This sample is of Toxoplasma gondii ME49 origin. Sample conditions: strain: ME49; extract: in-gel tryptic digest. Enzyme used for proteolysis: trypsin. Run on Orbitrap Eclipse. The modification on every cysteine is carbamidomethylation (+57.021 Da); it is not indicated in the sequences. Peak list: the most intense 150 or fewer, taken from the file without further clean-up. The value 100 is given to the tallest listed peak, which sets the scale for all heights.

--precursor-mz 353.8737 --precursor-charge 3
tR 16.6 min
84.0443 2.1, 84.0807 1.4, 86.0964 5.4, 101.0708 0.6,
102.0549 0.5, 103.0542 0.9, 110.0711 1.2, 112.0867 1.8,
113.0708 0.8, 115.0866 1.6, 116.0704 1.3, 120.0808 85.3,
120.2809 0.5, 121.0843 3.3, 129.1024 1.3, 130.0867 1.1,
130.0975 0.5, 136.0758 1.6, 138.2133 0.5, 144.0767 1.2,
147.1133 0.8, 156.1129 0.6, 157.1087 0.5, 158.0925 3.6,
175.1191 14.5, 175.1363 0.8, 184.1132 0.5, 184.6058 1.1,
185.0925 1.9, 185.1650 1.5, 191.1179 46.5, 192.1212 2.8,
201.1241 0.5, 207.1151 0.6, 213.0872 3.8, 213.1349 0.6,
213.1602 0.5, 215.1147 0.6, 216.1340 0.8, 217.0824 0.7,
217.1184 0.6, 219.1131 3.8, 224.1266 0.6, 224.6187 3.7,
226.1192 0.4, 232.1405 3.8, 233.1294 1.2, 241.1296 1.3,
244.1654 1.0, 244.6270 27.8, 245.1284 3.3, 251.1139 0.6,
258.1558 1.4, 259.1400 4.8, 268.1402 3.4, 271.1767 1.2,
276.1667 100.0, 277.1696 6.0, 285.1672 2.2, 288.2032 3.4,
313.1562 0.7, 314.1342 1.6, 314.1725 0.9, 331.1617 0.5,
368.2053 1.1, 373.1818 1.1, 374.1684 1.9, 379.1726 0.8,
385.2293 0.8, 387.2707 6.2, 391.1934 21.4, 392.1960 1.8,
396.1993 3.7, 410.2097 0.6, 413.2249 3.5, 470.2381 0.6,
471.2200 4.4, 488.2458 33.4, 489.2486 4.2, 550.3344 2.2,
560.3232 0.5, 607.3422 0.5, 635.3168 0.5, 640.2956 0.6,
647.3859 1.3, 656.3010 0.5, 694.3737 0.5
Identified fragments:
y1	175.1191
y3	387.2707
immonium L/I	86.0964
b3-NH3	396.1993
y1-NH3	158.0925
b3	413.2249
y2	288.2032
b2-NH3	268.1402
b2	285.1672
y4	550.3344
immonium Q-NH3	84.0443
immonium R-NH3	112.0867
immonium Y	136.0758
y5	647.3859
y2-NH3	271.1767
a3	385.2293
a1	101.0708
b3 2+	207.1151
y1-H2O	157.1087
Sequence: QRQPYVIR (prob. 90%)
Elemental formula: C47H78N16O12; Precursor mass error: +0.7 ppm; Share of listed intensity explained: 13%; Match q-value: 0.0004; Order taken from the database: Q1-R2